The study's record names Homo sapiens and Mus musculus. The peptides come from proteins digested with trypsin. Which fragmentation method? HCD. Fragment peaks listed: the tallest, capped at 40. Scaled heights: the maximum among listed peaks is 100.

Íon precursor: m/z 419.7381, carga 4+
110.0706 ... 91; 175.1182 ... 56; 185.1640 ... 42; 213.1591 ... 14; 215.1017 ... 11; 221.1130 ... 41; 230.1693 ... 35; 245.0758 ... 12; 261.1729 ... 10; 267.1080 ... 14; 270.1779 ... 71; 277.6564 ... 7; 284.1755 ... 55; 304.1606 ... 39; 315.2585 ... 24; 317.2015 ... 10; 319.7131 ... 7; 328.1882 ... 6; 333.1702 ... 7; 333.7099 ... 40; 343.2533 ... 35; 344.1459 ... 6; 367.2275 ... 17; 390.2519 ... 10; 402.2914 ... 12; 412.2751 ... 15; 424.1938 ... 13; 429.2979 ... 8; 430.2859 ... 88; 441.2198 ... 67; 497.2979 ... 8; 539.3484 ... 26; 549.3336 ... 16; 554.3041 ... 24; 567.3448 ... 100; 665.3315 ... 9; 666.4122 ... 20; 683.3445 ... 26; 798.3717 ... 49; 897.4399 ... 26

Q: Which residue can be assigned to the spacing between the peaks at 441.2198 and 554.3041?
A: The difference is 113.0843, which corresponds to leucine or isoleucine (L/I), residue mass 113.0841.

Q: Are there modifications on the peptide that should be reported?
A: Yes, the peptide is modified: a TMT 6/10/11-plex tag on the N-terminus.

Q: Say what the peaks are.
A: 175.1182 -> y1, 304.1606 -> y2, 441.2198 -> y3, 221.1130 -> y3++, 554.3041 -> y4, 277.6564 -> y4++, 683.3445 -> y5, 798.3717 -> y6, 897.4399 -> y7, 343.2533 -> b1, 430.2859 -> b2, 567.3448 -> b3, 284.1755 -> b3++, 666.4122 -> b4, 333.7099 -> b4++, 390.2519 -> b5++, 497.2979 -> b7++, 424.1938 -> y3-NH3, 665.3315 -> y5-H2O, 333.1702 -> y5-H2O++, 412.2751 -> b2-H2O, 549.3336 -> b3-H2O, 315.2585 -> a1, 402.2914 -> a2, 539.3484 -> a3, 185.1640 -> int. VI-CO, 213.1591 -> int. VI, 215.1017 -> int. VD, 245.0758 -> int. DE, 267.1080 -> int. HE, 328.1882 -> int. IVD, 344.1459 -> int. VDE, 110.0706 -> imm. H, 230.1693 -> whole tag

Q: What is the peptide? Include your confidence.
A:
1. [TMT6plex]-ISHVIVDEIHER, very strong

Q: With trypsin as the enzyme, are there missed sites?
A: Count: 0.

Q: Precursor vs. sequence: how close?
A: The m/z calculates to 419.7387, so the error is -1.4 ppm.

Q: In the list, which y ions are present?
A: y1, y2, y3, y4, y5, y6 and y7.

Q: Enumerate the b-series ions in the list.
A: b1, b2, b3, b4, b5 and b7.